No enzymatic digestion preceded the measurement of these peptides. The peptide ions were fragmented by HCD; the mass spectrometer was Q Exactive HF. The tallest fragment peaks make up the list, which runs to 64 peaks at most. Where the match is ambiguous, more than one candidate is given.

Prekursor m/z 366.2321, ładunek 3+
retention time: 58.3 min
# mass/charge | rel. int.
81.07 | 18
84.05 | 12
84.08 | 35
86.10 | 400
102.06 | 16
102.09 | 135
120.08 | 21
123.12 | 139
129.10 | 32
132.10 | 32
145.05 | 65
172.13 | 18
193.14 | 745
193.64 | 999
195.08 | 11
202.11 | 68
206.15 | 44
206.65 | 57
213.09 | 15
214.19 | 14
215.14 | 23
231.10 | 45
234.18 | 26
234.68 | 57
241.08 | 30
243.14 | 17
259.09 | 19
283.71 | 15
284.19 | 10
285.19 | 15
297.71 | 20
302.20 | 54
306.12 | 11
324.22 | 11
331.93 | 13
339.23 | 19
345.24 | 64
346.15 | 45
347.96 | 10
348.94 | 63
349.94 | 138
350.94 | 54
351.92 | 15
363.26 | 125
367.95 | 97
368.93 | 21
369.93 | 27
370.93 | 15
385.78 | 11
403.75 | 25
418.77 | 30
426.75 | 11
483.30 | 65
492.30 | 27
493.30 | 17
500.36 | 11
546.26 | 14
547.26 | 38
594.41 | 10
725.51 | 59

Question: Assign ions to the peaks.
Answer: {"84.05": "immonium E-H2O", "84.08": "immonium K-NH3", "86.10": "immonium L/I", "102.06": "immonium E", "132.10": "y1", "215.14": "a2", "243.14": "b2", "363.26": "y6^2+", "418.77": "y7-H2O^2+", "426.75": "b7^2+", "483.30": "b8^2+", "492.30": "y8^2+", "500.36": "y4", "725.51": "y6"}

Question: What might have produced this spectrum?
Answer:
- IEEPKRVLL | secure

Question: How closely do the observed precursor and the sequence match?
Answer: The calculated m/z is 366.2290, so the error is +8.4 ppm.

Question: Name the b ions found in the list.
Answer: b2, b7 and b8.

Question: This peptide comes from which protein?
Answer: Grainyhead-like protein 1 homolog (GRHL1, Q9NZI5), residues 525 to 533.